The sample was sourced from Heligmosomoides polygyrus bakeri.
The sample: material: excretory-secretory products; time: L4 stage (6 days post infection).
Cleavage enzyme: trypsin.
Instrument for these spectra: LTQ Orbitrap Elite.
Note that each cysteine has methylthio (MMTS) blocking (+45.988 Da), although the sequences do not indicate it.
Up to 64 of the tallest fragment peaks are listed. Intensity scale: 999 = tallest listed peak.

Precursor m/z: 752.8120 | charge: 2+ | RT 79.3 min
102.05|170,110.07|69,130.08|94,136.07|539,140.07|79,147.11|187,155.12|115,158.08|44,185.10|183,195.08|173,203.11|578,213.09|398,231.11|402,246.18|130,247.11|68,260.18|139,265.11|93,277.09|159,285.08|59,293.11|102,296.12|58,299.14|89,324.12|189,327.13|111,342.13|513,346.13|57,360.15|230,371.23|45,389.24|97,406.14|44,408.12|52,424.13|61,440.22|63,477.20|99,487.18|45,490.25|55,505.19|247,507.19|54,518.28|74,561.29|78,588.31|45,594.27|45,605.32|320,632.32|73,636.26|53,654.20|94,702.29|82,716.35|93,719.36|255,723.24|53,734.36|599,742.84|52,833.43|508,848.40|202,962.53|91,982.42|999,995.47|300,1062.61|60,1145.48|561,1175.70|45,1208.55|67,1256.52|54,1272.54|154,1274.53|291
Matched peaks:
147.11,y(1)
389.24,y(3)
518.28,y(4)
605.32,y(5)
734.36,y(6)
833.43,y(7)
982.42,y(8)
1145.48,y(9)
1274.53,y(10)
371.23,y(3)-H2O
716.35,y(6)-H2O
1256.52,y(10)-H2O
213.09,b(2)-H2O
342.13,b(3)-H2O
505.19,b(4)-H2O
102.05,a(1)
293.11,internal EY
136.07,Imm-Y
Best hit: ETEYCVESEELK (prob. 99%)
Modifications: only the fixed ones; Calculated mass: 1503.6109 Da; Matched intensity: 52%; Backbone bonds with an ion: 9 of 11; From protein: TIL domain-containing protein (HPBE_LOCUS16183, A0A183G3Z2); Protein's organism: Heligmosomoides polygyrus; Observed mass: 1503.609 Da; Order not fixed by the main ion series: E1-T2, E10-L11
Looks chimeric with: VMEM[+15.9949]FESAAEDVK (2+), giving b(4) 507.19, y(5) 561.29, y(6) 632.32, y(7) 719.36, y(8) 848.40, y(9) 995.47